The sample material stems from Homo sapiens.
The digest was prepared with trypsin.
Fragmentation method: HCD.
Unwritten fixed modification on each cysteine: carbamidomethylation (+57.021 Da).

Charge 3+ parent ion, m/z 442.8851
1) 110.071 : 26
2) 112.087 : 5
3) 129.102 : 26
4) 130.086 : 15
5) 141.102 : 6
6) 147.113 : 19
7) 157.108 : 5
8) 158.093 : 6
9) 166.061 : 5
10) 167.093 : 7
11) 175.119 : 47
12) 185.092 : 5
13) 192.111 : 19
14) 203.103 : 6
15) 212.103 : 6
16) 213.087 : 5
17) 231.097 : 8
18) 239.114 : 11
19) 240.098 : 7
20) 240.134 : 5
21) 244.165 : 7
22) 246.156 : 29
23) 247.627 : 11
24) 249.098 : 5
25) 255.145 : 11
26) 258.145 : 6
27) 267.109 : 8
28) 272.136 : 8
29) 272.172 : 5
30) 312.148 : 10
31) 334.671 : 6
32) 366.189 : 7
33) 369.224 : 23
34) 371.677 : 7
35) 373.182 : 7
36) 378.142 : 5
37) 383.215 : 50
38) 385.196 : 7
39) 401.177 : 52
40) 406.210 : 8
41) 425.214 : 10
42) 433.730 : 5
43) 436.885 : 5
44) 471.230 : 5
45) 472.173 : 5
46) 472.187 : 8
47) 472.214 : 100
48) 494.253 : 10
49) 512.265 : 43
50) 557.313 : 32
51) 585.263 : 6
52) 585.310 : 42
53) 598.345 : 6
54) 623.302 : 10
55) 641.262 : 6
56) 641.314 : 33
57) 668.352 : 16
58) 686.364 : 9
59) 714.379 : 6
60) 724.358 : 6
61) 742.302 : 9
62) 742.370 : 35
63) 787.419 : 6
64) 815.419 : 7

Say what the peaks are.
175.119 y1 +R; 246.156 y2 +A; 383.215 y3 +H; 192.111 y3(2+); 371.677 y6(2+) +TEE; 272.136 b2 +RD; 401.177 b3 +Q[+0.9840]; 472.214 b4 +A; 157.108 y1-H2O; 158.093 y1-NH3; 366.189 y3-NH3; 247.627 y4-H2O(2+); 312.148 y5-H2O(2+); 334.671 b6-H2O(2+); 373.182 a3; 436.885 p-H2O(3+); 203.103 internal-TE-CO; 213.087 internal-TE-H2O; 231.097 internal-TE; 239.114 internal-EH-CO; 249.098 internal-EH-H2O; 267.109 internal-EH; 110.071 Imm-H; 112.087 Imm-R-NH3

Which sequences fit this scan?
RDQ[+0.9840]ALTEEHAR (99%)

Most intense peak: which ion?
What appears at m/z 472.214 is b4, namely the first 4 residues (RDQA), charge 1+.

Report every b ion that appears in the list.
b2, b3 and b4.